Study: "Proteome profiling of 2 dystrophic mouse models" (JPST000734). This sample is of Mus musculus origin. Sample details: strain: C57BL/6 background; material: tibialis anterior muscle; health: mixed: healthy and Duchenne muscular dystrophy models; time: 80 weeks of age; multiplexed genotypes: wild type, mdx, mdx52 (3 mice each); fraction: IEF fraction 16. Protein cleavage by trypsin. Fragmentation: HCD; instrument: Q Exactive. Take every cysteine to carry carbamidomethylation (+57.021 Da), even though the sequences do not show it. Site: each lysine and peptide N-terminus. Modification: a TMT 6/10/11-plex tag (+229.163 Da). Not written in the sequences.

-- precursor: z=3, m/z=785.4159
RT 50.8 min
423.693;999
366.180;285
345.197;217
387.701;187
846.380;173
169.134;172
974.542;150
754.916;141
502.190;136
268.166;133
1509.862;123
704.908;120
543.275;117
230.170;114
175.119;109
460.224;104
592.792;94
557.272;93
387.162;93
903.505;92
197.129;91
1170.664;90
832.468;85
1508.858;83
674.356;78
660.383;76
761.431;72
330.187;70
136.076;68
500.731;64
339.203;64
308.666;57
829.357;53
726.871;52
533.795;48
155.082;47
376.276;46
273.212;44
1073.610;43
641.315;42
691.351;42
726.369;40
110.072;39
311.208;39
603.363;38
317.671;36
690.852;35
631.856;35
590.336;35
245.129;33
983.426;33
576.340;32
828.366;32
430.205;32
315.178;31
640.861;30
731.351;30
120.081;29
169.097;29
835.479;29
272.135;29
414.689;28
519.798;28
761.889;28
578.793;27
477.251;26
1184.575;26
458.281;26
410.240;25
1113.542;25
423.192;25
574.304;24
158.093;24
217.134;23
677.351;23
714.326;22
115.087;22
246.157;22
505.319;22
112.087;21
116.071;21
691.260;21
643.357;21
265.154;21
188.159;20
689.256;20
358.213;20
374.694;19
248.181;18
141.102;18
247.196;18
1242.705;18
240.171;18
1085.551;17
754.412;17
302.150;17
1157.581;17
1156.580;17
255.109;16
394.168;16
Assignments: {"175.12": "y1", "246.16": "y2", "603.36": "y5", "660.38": "y6", "761.43": "y7", "832.47": "y8", "903.51": "y9", "974.54": "y10", "1073.61": "y11", "1170.66": "y12", "1508.86": "y16", "345.20": "b1", "460.22": "b2", "308.67": "b3²⁺", "731.35": "b4", "366.18": "b4²⁺", "846.38": "b5", "423.69": "b5²⁺", "500.73": "b7²⁺", "1113.54": "b8", "557.27": "b8²⁺", "1184.58": "b9", "592.79": "b9²⁺", "641.32": "b10²⁺", "690.85": "b11²⁺", "726.37": "b12²⁺", "761.89": "b13²⁺", "158.09": "y1-NH3", "643.36": "y6-NH3", "714.33": "b4-NH3", "828.37": "b5-H2O", "829.36": "b5-NH3", "414.69": "b5-H2O²⁺", "983.43": "b7-NH3", "1156.58": "a9", "141.10": "internal AP-CO", "155.08": "internal PG", "169.10": "internal AP", "169.13": "internal PV-CO", "197.13": "internal PV", "217.13": "internal PF-CO", "245.13": "internal PF", "268.17": "internal PGL", "272.14": "internal DR", "302.15": "internal GPF", "339.20": "internal PGLA", "358.21": "internal PFL", "387.16": "internal DRD", "410.24": "internal PVAAA", "502.19": "internal DRDD", "112.09": "imm R-NH3", "120.08": "imm F", "230.17": "whole tag", "691.35": "b11²⁺ isotope", "726.87": "b12²⁺ isotope", "1157.58": "a9 isotope", "1509.86": "y16 isotope"}
Plausible peptides: {"DDRDDPGLAPVAAATGPFLAR": "almost certain"}
Mods: only the fixed ones; Formula: C100[13C]4H165N28[15N]O33; Monoisotopic mass: 2353.2229 Da; Mass error: +1.3 ppm; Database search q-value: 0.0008; Protein: Potassium voltage-gated channel subfamily A member 7 (Kcna7, Q17ST2); Residues: 202-222; Protein's organism: Mus musculus; Precursor neutral mass: 2353.226 Da